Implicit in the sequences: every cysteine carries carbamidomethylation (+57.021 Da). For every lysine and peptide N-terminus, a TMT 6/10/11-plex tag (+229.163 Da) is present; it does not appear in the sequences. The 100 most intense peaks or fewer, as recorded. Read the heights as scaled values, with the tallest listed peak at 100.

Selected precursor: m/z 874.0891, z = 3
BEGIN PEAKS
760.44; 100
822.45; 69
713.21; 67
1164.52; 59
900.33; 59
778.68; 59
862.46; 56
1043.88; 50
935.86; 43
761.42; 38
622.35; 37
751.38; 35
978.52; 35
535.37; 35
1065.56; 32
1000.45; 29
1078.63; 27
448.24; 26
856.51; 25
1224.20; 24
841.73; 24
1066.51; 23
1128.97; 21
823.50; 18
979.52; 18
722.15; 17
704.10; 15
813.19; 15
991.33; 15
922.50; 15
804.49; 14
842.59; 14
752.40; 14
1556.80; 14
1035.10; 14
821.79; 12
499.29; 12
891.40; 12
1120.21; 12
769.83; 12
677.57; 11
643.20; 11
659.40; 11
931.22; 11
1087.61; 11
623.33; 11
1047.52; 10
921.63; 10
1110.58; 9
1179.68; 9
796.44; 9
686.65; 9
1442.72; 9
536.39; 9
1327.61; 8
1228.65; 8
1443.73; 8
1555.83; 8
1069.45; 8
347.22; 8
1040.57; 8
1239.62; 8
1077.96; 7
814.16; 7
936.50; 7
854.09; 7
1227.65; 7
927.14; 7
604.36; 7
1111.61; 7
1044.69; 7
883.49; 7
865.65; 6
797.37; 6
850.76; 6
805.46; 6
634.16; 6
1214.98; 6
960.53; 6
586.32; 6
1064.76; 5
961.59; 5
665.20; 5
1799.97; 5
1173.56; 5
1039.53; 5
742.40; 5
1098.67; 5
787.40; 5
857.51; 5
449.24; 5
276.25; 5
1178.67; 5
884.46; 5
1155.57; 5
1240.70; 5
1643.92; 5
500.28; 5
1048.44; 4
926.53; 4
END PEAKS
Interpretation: ADENTPPGSEGSAISGVAESSTATR
Estimated probability: 99%
Chemical formula: C103[13C]4H175N30[15N]O45 | Monoisotopic mass: 2619.2463 Da | Precursor error: -0.3 ppm | Explained intensity: 64% | Protein: Sal-like protein 2 (SALL2, Q9Y467)
Interpreted peaks: y2 +TR 276.25 | y3 +A 347.22 | y4 +T 448.24 | y5 +S 535.37 | y6 +S 622.35 | y7 +E 751.38 | y8 +A 822.45 | y9 +V 921.63 | y10 +G 978.52 | y11 +S 1065.56 | y12 +I 1178.67 | y20++ 931.22 | b4 659.40 | b5 +T 760.44 | b9 1098.67 | b10 +E 1227.65 | b12++ +GS 686.65 | b13 +A 1442.72 | b13++ 722.15 | b14 +I 1555.83 | b14++ 778.68 | b15++ +S 821.79 | b17++ +GV 900.33 | b18++ +A 935.86 | b19++ +E 1000.45 | b20++ +S 1043.88 | y6-H2O 604.36 | y8-H2O 804.49 | y10-H2O 960.53 | y11-H2O 1047.52 | y17-H2O++ 796.44 | b5-H2O 742.40 | b7-H2O 936.50 | b12-H2O++ 677.57 | b13-H2O++ 713.21 | b15-H2O++ 813.19 | b16-H2O++ 841.73 | y4 isotope 449.24 | y5 isotope 536.39 | y6 isotope 623.33 | y7 isotope 752.40 | b5 isotope 761.42 | y8 isotope 823.50 | y10 isotope 979.52 | y11-H2O isotope 1048.44 | y11 isotope 1066.51 | b13 isotope 1443.73

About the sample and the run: The material is from Homo sapiens. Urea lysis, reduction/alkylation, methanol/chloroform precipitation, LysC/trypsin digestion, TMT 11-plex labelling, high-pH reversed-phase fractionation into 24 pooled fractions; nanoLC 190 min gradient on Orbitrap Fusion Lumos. Recorded for this sample: run type: fraction series; strain: Jurkat; material: cells; health: T-cell acute lymphoblastic leukemia cell line; time: 4 hours; tmt channels: vehicle (DMSO) x3, ALV1 1 µM, ALV2 1 µM; fraction: 23. Digestion enzyme: trypsin. Instrument: Orbitrap Fusion Lumos (fragmentation by CID). Fragment tolerance: 0.5 m/z.